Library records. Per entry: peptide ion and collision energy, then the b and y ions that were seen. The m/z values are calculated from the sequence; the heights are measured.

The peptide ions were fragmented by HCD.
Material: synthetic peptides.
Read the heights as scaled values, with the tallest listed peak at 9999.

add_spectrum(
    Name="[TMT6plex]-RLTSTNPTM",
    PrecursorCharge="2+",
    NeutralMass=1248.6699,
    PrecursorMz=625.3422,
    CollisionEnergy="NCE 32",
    peakList={
    150.058: (300, "y1"),
    251.106: (1200, "y2"),
    348.159: (3300, "y3"),
    386.271: (500, "b1"),
    394.745: (400, "b5^2"),
    451.766: (6201, "b6^2"),
    500.293: (3701, "b7^2"),
    550.817: (6000, "b8^2"),
    788.483: (900, "b5"),
    902.526: (9999, "b6"),
    1100.626: (400, "b8")
}
)

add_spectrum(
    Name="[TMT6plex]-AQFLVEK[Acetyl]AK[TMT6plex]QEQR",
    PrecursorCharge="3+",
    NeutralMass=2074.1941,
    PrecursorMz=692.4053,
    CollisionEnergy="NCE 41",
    peakList={
    175.119: (6401, "y1"),
    301.207: (7201, "b1"),
    303.178: (9198, "y2"),
    429.266: (9999, "b2"),
    432.220: (800, "y3"),
    459.272: (300, "y5^2"),
    494.790: (300, "y6^2"),
    560.279: (1400, "y4"),
    576.334: (9198, "b3"),
    579.843: (1700, "y7^2"),
    644.365: (600, "y8^2"),
    689.418: (7001, "b4"),
    693.899: (600, "y9^2"),
    750.441: (600, "y10^2"),
    758.469: (800, "b9^2"),
    788.487: (3000, "b5"),
    822.498: (600, "b10^2"),
    823.975: (500, "y11^2"),
    887.019: (600, "b11^2"),
    888.004: (500, "y12^2"),
    917.537: (2800, "y5"),
    951.048: (500, "b12^2"),
    988.574: (1200, "y6"),
    1087.635: (900, "b7"),
    1158.679: (1600, "y7"),
    1287.722: (1300, "y8"),
    1386.790: (900, "y9"),
    1499.874: (400, "y10")
}
)

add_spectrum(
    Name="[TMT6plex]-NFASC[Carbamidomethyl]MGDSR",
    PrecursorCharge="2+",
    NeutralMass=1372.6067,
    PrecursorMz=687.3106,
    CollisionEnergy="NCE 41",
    peakList={
    175.119: (3100, "y1"),
    262.151: (9999, "y2"),
    344.213: (2900, "b1"),
    377.178: (200, "y3"),
    434.199: (200, "y4"),
    491.282: (1999, "b2"),
    562.319: (1700, "b3"),
    565.240: (300, "y5"),
    649.351: (1200, "b4"),
    725.271: (300, "y6"),
    809.381: (900, "b5"),
    812.303: (600, "y7"),
    883.340: (500, "y8"),
    940.422: (100, "b6"),
    997.443: (200, "b7"),
    1030.408: (500, "y9"),
    1112.470: (400, "b8")
}
)

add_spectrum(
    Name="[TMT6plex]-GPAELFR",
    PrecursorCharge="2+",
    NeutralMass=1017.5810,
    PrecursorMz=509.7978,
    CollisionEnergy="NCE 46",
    peakList={
    175.119: (7001, "y1"),
    287.192: (2300, "b1"),
    322.187: (900, "y2"),
    384.244: (400, "b2"),
    435.271: (2099, "y3"),
    455.282: (4199, "b3"),
    564.314: (400, "y4"),
    584.324: (9999, "b4"),
    635.351: (500, "y5"),
    697.408: (1100, "b5"),
    732.404: (800, "y6")
}
)

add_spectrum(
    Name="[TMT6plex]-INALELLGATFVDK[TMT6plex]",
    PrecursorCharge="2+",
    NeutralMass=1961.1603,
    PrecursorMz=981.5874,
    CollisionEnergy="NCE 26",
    peakList={
    343.254: (2700, "b1"),
    376.276: (9999, "y1"),
    457.297: (1200, "b2"),
    491.303: (2500, "y2"),
    528.334: (1999, "b3"),
    590.371: (1400, "y3"),
    641.418: (3000, "b4"),
    737.440: (1700, "y4"),
    770.461: (4499, "b5"),
    838.487: (3000, "y5"),
    883.545: (4499, "b6"),
    909.524: (1899, "y6"),
    966.546: (9599, "y7"),
    996.629: (8100, "b7"),
    1053.651: (2300, "b8"),
    1079.630: (3798, "y8"),
    1124.688: (2800, "b9"),
    1192.714: (3100, "y9"),
    1225.735: (1400, "b10"),
    1321.756: (2600, "y10"),
    1372.804: (300, "b11"),
    1434.841: (1200, "y11"),
    1471.872: (1300, "b12"),
    1505.878: (700, "y12"),
    1586.899: (5400, "b13"),
    1619.921: (1899, "y13")
}
)

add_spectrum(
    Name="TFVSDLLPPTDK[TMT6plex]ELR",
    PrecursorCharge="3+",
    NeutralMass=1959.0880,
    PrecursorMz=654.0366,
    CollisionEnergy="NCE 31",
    peakList={
    175.119: (417, "y1"),
    249.123: (2639, "b2"),
    288.203: (417, "y2"),
    348.192: (278, "b3"),
    387.755: (555, "y4^2"),
    544.319: (417, "y7^2"),
    592.845: (9999, "y8^2"),
    649.388: (2361, "y9^2"),
    663.335: (278, "b6"),
    705.930: (1250, "y10^2"),
    763.443: (1250, "y11^2"),
    774.503: (278, "y4"),
    806.959: (4721, "y12^2"),
    856.493: (3056, "y13^2"),
    1087.631: (278, "y7"),
    1184.684: (1528, "y8")
}
)

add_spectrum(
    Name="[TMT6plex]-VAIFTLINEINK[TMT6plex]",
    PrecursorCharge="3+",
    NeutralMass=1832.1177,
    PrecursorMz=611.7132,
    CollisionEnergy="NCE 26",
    peakList={
    245.663: (200, "y2^2"),
    302.205: (400, "y3^2"),
    329.239: (100, "b1"),
    376.276: (1999, "y1"),
    423.748: (400, "y5^2"),
    480.290: (300, "y6^2"),
    490.319: (9999, "y2"),
    513.360: (700, "b3"),
    603.403: (5200, "y3"),
    660.428: (900, "b4"),
    732.445: (1800, "y4"),
    761.476: (3601, "b5"),
    846.488: (4299, "y5"),
    874.560: (6000, "b6"),
    987.644: (3100, "b7"),
    1101.687: (300, "b8"),
    1230.729: (700, "b9")
}
)

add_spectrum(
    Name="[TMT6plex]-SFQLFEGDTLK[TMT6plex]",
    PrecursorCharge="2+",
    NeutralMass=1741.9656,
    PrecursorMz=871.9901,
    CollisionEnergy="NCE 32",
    peakList={
    317.202: (1970, "b1"),
    376.276: (9999, "y1"),
    464.271: (1817, "b2"),
    489.360: (2273, "y2"),
    590.407: (4243, "y3"),
    592.329: (3789, "b3"),
    705.413: (3181, "b4"),
    762.456: (2575, "y5"),
    852.482: (1363, "b5"),
    891.498: (1817, "y6"),
    981.524: (2121, "b6"),
    1038.567: (2878, "y7"),
    1151.651: (1363, "y8"),
    1153.573: (2727, "b8"),
    1254.620: (1061, "b9"),
    1279.710: (757, "y9"),
    1367.704: (1061, "b10"),
    1426.778: (757, "y10")
}
)

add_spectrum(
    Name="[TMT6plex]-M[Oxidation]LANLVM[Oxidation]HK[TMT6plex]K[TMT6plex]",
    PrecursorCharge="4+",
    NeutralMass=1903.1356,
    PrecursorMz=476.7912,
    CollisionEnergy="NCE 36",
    peakList={
    290.869: (1400, "y3^3"),
    339.881: (600, "y4^3"),
    367.270: (4599, "y2^2"),
    372.904: (400, "y5^3"),
    376.276: (6000, "y1"),
    377.206: (2600, "b1"),
    435.800: (9799, "y3^2"),
    490.290: (4599, "b2"),
    509.318: (8398, "y4^2"),
    558.852: (3200, "y5^2"),
    561.327: (3000, "b3"),
    615.394: (600, "y6^2"),
    672.415: (600, "y7^2"),
    675.370: (9999, "b4"),
    733.534: (400, "y2"),
    788.454: (3999, "b5"),
    887.522: (600, "b6")
}
)

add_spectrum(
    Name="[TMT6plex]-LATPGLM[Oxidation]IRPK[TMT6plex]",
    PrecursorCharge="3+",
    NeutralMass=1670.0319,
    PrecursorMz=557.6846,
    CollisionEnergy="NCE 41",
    peakList={
    237.168: (800, "y2^2"),
    315.218: (400, "y3^2"),
    343.254: (3200, "b1"),
    371.760: (1500, "y4^2"),
    376.276: (1800, "y1"),
    414.291: (3300, "b2"),
    473.328: (9999, "y2"),
    515.339: (5497, "b3"),
    578.857: (600, "y8^2"),
    599.863: (100, "b9^2"),
    612.392: (2500, "b4"),
    629.430: (200, "y3"),
    664.900: (300, "y10^2"),
    669.413: (4899, "b5"),
    742.514: (300, "y4"),
    782.497: (2400, "b6"),
    929.533: (200, "b7"),
    1156.707: (300, "y8")
}
)

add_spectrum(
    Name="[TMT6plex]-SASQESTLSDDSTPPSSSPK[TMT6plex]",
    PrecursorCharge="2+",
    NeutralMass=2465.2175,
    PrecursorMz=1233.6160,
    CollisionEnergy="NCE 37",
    peakList={
    317.202: (1300, "b1"),
    376.276: (1400, "y1"),
    388.239: (1600, "b2"),
    473.328: (8700, "y2"),
    475.271: (900, "b3"),
    560.361: (2300, "y3"),
    603.330: (1700, "b4"),
    647.393: (1700, "y4"),
    732.373: (2199, "b5"),
    734.425: (800, "y5"),
    819.405: (1400, "b6"),
    831.477: (2400, "y6"),
    920.452: (2199, "b7"),
    928.530: (9999, "y7"),
    1029.578: (600, "y8"),
    1033.536: (1400, "b8"),
    1116.610: (1300, "y9"),
    1120.568: (400, "b9"),
    1231.637: (500, "y10"),
    1235.595: (1100, "b10"),
    1350.622: (1300, "b11"),
    1437.654: (500, "b12")
}
)

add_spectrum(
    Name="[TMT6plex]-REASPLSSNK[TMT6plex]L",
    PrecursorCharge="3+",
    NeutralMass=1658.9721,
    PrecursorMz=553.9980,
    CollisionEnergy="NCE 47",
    peakList={
    132.102: (1250, "y1"),
    193.639: (6137, "b1^2"),
    258.161: (9203, "b2^2"),
    293.679: (3864, "b3^2"),
    337.195: (9999, "b4^2"),
    385.722: (9999, "b5^2"),
    386.271: (4545, "b1"),
    442.264: (3408, "b6^2"),
    485.780: (1590, "b7^2"),
    489.360: (8861, "y2"),
    515.314: (3977, "b2"),
    529.296: (1023, "b8^2"),
    603.403: (5454, "y3"),
    673.383: (5908, "b4"),
    690.435: (6933, "y4"),
    770.436: (909, "b5"),
    777.467: (9770, "y5"),
    883.520: (909, "b6"),
    890.551: (795, "y6"),
    987.604: (568, "y7"),
    1171.627: (795, "b9")
}
)